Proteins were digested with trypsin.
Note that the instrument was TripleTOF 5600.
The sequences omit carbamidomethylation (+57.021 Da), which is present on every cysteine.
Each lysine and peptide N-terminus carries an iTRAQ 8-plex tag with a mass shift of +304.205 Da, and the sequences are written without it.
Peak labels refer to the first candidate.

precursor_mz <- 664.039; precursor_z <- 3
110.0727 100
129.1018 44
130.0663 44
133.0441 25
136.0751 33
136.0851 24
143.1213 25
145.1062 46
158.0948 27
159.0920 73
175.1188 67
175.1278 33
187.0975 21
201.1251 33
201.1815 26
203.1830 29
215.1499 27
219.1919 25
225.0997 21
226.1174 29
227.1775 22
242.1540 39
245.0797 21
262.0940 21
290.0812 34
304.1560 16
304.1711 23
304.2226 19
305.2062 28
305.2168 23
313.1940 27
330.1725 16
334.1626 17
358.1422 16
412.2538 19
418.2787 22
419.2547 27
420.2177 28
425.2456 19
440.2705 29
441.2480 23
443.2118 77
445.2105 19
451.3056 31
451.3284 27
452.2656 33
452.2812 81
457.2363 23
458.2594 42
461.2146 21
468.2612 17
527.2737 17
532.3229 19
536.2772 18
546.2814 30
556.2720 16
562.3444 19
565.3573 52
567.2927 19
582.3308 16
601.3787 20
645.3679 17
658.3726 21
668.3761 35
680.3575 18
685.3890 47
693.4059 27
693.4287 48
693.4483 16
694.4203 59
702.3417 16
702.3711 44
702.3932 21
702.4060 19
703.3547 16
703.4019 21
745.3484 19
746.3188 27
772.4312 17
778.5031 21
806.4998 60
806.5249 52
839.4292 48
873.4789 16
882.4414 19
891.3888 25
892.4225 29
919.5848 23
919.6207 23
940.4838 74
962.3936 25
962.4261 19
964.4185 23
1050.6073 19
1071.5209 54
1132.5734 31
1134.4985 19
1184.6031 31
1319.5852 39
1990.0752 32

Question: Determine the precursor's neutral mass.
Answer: Mass (neutral) 1989.095 Da, computed as (m/z − 1.00728) × 3.

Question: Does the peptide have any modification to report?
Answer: No.

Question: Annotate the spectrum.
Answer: 175.1188 = y1 +R, 304.1560 = y2 +E, 546.2814 = y4 +LE, 645.3679 = y5 +V, 702.3711 = y6 +G, 839.4292 = y7 +H, 420.2177 = y7^2, 940.4838 = y8 +T, 1071.5209 = y9 +M, 1184.6031 = y10 +L, 452.2812 = b1 +F, 565.3573 = b2 +L, 693.4287 = b3 +Q, 806.4998 = b4 +L, 919.5848 = b5 +L, 1050.6073 = b6 +M, 158.0948 = y1-NH3, 778.5031 = a4, 658.3726 = prec-NH3^3, 110.0727 = immonium H

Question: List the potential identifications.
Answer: FLQLLMTHGVLEER, secure